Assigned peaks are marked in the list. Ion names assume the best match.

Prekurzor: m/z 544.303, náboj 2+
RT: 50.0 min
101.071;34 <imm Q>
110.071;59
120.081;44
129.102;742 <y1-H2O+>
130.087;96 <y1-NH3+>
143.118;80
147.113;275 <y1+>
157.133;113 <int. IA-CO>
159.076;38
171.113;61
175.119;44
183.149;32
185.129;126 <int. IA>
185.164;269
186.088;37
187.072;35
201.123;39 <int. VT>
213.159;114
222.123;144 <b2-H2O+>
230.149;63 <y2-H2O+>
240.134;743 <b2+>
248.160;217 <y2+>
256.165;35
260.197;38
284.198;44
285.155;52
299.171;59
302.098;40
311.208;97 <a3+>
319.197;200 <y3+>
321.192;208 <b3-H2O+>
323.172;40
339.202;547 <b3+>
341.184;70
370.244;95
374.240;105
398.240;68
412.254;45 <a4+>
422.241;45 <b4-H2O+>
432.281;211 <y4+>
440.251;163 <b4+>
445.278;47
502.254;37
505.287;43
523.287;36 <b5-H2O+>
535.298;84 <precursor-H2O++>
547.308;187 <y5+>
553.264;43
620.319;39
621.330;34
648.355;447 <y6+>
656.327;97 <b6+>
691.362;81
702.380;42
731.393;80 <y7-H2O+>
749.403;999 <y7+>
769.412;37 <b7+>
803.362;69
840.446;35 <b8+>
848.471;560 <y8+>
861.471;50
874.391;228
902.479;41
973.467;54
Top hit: (pyro)-QKVTTDIATK
Reliability: confident, 99%
Could also be: n/a
Formula: C47H82N12O17 | Monoisotopic mass: 1086.5921 Da | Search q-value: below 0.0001 | Neutral mass: 1086.591 Da

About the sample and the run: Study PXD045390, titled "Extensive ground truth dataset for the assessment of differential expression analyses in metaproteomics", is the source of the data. Digest: trypsin. Spectra from Orbitrap Exploris 480, fragmentation method HCD.